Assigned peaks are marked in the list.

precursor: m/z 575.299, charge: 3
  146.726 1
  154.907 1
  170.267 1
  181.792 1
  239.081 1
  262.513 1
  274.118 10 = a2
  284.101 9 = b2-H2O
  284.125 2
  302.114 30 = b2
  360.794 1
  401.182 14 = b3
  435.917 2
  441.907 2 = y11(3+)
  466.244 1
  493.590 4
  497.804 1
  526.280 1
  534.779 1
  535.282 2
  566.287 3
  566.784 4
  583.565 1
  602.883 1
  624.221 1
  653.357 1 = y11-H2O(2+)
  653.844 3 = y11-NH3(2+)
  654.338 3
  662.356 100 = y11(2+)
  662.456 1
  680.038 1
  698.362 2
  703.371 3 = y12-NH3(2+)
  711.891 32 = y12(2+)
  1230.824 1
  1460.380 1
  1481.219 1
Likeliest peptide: WDVPNLETLHQMLK
Estimated confidence: 60%
Precursor neutral mass: 1722.875 Da

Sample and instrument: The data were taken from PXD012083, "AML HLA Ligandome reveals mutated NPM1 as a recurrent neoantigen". organism=Homo sapiens. Recorded for this sample: material: peripheral blood mononuclear cells; clinical group: acute myeloid leukemia; extract: HLA-bound peptides (immunoprecipitation). No protease was added before measurement. The technique used to fragment the peptides was CID.